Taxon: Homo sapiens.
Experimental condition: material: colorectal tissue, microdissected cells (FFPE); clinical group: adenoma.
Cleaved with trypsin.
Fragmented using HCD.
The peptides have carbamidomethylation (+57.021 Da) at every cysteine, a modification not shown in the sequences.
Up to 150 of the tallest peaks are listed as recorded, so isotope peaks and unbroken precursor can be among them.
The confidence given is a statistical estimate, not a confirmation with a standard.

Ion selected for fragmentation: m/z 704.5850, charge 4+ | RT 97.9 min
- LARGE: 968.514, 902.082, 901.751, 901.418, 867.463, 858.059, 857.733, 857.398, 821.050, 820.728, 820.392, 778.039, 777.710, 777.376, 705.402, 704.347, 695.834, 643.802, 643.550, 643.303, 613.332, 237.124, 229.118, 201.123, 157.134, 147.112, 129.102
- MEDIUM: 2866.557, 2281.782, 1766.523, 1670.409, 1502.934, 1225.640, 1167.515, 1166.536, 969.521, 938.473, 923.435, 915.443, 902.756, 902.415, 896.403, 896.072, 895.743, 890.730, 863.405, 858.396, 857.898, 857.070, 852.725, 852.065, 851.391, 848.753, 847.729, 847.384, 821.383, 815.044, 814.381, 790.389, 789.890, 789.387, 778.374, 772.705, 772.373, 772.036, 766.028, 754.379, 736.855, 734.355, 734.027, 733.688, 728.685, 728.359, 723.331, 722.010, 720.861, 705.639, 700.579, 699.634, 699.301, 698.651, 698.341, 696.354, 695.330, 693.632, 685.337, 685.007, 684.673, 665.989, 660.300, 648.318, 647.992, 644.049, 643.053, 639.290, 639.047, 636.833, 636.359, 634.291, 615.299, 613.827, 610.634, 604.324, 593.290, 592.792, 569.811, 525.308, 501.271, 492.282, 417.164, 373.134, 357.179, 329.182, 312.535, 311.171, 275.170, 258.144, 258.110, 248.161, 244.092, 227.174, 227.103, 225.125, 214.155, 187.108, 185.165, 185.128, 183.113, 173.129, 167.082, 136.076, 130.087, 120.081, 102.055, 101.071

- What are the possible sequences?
  LDQEMEQLNHHTTTRTQMEMLTK
Confidence in the match: confident

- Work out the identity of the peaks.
  - 101.07: immonium Q
- 102.06: immonium E
- 129.10: y1-H2O
- 130.09: y1-NH3
- 147.11: y1
- 201.12: a2
- 229.12: b2
- 248.16: y2
- 311.17: y5^2
- 329.18: a3
- 357.18: b3
- 373.13: int(DQE)
- 492.28: y4
- 647.99: y16^3
- 720.86: y12^2
- 733.69: y18^3
- 734.03: y18^3 isotope
- 734.36: y18^3 2nd isotope
- 777.38: y19^3
- 777.71: y19^3 isotope
- 778.04: y19^3 2nd isotope
- 778.37: y19^3 3rd isotope
- 789.39: y13^2
- 789.89: y13^2 isotope
- 790.39: y13^2 2nd isotope
- 820.39: y20^3
- 820.73: y20^3 isotope
- 863.41: y7-NH3
- 901.42: y22^3
- 901.75: y22^3 isotope
- 902.08: y22^3 2nd isotope
- 902.42: y22^3 3rd isotope

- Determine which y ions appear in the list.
  y1, y2, y4, y5, y12, y13, y16, y18, y19, y20 and y22.

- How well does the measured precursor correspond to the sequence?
  Theoretical m/z = 704.5847, thus error = +0.4 ppm.